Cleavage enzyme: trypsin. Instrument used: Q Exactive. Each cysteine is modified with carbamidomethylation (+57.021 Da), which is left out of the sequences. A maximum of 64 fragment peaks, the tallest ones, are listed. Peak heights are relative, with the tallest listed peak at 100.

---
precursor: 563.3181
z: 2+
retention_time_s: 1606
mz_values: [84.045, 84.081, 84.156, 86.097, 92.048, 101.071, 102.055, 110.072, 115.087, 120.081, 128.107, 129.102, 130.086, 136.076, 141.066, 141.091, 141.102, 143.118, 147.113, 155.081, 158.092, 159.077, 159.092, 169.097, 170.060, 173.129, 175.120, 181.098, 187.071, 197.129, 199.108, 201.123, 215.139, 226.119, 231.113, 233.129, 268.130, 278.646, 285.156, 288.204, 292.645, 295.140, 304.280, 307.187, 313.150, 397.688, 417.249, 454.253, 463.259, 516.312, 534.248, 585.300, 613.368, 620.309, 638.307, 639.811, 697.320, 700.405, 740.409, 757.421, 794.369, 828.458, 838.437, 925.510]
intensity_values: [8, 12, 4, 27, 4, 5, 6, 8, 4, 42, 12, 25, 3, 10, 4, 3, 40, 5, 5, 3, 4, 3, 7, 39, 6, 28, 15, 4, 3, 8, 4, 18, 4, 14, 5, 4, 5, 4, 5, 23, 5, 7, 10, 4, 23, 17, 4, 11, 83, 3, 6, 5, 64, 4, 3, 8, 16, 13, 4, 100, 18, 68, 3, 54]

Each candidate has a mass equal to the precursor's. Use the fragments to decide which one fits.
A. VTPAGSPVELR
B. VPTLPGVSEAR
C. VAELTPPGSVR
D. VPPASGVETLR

A: VTPAGSPVELR.

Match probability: 99%
Peak assignments:
757.42	y7
463.26	y9++
828.46	y8
613.37	y5
925.51	y9
141.10	PA-CO internal
169.10	PA internal
173.13	a2
86.10	Imm-L/I
313.15	PAGS internal
288.20	y2
201.12	b2
175.12	y1
226.12	PAG internal
700.41	y6
454.25	y9-H2O++
84.05	Imm-E-H2O
197.13	PV internal
102.06	Imm-E
417.25	y3
181.10	TP-H2O internal
158.09	y1-NH3
199.11	TP internal
307.19	y5++
516.31	y4
838.44	b9